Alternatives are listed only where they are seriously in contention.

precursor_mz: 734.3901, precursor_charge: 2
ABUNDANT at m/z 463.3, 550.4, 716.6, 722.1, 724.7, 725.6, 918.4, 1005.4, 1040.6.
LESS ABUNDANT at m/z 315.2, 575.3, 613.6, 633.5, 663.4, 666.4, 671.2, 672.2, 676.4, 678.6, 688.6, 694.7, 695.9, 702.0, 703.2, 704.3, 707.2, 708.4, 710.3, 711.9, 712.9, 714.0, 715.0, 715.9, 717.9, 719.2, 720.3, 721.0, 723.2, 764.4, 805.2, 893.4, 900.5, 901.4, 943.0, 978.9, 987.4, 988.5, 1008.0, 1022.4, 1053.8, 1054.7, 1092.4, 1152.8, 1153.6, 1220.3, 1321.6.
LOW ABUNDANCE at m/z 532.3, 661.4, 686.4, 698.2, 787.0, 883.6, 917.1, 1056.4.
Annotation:
ion	m/z
b3	315.2
y4	463.3
y5-H2O	532.3
y5	550.4
b5	575.3
y6	663.4
b6-H2O	686.4
b6	704.3
precursor-H2O^2	725.6
y7	764.4
b7	805.2
y8	893.4
b8-H2O	900.5
b8	918.4
b9-H2O	987.4
b9	1005.4
y9	1040.6
b10	1092.4
y10	1153.6
b12	1321.6
Proposed peptide: SNILFETLSSQTK 0.99
Molecular formula: C64H106N16O23
Theoretical neutral mass: 1466.7617 Da
Mass error: +2.7 ppm
Intensity explained: 44%
Bond coverage: 9 of 12
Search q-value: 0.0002
Observed mass: 1466.766 Da

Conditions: Organisms in this study: Bathymodiolus thermophilus and Bathymodiolus azoricus. Sample details: material: gill tissue. Proteins were subjected to digestion with trypsin. The fragment scans are low resolution (about ±0.5 m/z).